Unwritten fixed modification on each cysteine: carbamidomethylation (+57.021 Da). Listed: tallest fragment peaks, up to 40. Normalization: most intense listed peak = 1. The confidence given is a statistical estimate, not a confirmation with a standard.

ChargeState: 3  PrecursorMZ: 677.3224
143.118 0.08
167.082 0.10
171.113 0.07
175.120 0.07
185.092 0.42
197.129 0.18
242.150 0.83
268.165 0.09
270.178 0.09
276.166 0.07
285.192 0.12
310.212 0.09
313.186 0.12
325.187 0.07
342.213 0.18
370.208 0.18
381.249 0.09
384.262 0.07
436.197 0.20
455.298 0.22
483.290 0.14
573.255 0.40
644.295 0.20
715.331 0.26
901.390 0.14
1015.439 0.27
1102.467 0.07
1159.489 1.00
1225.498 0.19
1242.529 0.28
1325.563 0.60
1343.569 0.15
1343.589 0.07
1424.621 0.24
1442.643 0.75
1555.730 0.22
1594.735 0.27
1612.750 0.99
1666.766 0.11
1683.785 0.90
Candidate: no reliable match

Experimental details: Sample species: Verticillium dahliae JR2. Recorded for this sample: strain: JR2; material: mycelium; medium: simulated xylem medium; time: 2 days; extract: GFP pull-down eluate. Protease: trypsin. The instrument in this experiment was Q Exactive HF. Charge deconvolution was applied to those fragments whose charge was readable.